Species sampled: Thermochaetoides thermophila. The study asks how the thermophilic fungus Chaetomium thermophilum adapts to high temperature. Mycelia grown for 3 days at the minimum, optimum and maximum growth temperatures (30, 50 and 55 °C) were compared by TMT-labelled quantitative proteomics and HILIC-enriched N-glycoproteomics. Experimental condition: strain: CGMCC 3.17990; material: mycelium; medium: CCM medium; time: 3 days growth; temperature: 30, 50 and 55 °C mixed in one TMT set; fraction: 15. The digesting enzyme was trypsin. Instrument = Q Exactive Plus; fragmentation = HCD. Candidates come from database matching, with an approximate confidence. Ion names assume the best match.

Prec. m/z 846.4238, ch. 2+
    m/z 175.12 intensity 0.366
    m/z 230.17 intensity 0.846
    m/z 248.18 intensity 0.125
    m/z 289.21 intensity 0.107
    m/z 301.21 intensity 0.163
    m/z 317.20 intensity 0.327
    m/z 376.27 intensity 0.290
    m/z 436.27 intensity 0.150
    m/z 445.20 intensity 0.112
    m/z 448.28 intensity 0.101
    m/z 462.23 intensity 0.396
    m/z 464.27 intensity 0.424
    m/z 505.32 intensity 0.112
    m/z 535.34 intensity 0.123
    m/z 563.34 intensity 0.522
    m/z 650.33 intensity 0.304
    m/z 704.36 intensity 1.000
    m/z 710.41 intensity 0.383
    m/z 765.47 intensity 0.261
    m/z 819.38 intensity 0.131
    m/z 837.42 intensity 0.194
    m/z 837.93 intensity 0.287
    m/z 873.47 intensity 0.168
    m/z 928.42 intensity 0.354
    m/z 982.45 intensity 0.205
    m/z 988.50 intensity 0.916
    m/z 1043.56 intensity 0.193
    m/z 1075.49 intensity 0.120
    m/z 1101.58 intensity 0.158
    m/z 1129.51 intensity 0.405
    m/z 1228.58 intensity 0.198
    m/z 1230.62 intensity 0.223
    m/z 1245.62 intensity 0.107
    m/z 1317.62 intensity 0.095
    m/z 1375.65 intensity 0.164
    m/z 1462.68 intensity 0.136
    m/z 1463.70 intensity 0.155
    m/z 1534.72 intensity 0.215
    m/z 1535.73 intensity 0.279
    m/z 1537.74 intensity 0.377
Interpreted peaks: y1 (175.12), y4 (462.23), y6 (704.36), y7 (819.38), y8 (982.45), y9 (1129.51), y10 (1228.58), y11 (1375.65), b1 (317.20), b2 (464.27), b3 (563.34), b4 (710.41), b5 (873.47), b6 (988.50), b7 (1101.58), b8 (1230.62), y4-NH3 (445.20), a1 (289.21), a2 (436.27), a3 (535.34), parent-H2O²⁺ (837.42), whole tag (230.17), parent-H2O²⁺+i (837.93)
Rank 1: [TMT6plex]-SFVFYDLETGER 99%
Modified residues: a TMT 6/10/11-plex tag on the N-terminus | Formula: C75[13C]4H115N16[15N]O24 | Calculated monoisotopic mass: 1690.8405 Da | Precursor error: -4.4 ppm | Explained intensity: 70% | Cleavages seen: 9 of 11 | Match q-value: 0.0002 | From protein: Pre-mRNA-processing factor 19 (CTHT_0072540, G0SFY0) | Protein positions: 303-314 | Protein's organism: Chaetomium thermophilum | Precursor neutral mass: 1690.833 Da